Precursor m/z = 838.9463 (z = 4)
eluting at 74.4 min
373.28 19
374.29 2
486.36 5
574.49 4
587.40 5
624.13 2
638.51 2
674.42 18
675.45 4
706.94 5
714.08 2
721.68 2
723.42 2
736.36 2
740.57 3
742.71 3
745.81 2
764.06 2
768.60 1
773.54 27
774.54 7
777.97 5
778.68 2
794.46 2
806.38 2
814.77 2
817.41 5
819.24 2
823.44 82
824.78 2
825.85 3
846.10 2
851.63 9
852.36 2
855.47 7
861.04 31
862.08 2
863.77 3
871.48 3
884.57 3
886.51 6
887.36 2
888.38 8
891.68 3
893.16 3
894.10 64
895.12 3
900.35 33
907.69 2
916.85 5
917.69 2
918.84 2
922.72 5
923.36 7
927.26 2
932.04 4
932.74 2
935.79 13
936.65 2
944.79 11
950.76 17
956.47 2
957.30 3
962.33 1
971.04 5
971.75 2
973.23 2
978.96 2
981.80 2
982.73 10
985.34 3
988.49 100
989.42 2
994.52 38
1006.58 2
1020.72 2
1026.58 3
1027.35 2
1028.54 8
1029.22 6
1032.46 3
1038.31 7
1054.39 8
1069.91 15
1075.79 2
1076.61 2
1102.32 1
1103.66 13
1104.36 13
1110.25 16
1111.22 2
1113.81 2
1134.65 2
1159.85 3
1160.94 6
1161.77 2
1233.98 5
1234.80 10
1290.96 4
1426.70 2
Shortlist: {"LKPLGNEIVAVYDAAGNHPFVNM(+15.99)IVSTIPEK": "confident, 99%"}
Molecular formula: C152H242N38O45S | Monoisotopic mass: 3351.7537 Da | Precursor mass error: +0.7 ppm | Intensity explained: 57% | Bonds covered: 16 of 30 | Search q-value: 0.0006 | Order taken from the database: L1-A10, N17-H18, P19-V21, N22-M23, P29-E30
Identified fragments:
* 373.28 = y3
* 486.36 = y4
* 587.40 = y5
* 674.42 = y6
* 773.54 = y7
* 886.51 = y8
* 871.48 = y15^2
* 900.35 = y16^2
* 935.79 = y17^2
* 971.04 = y18^2
* 1028.54 = y19^2
* 1110.25 = y20^2
* 1159.85 = y21^2
* 1134.65 = b11
* 777.97 = b15^2
* 932.04 = b18^2
* 1103.66 = b21^2
* 823.44 = b23^3
* 1290.96 = b24^2
* 861.04 = b24^3
* 894.10 = b25^3
* 994.52 = b28^3
* 1069.91 = b30^3
* 950.76 = b27-18^3
* 374.29 = y3 isotope
* 675.45 = y6 isotope
* 774.54 = y7 isotope
* 887.36 = y8 isotope

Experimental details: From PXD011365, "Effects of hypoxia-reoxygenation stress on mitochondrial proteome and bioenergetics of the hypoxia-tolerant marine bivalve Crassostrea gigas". The sample under study is from Magallana gigas. Experimental condition: material: gill mitochondria. Proteins were proteolysed with trypsin. Method used for fragmentation: CID. Low-resolution MS/MS; allow 0.5 m/z on fragment masses.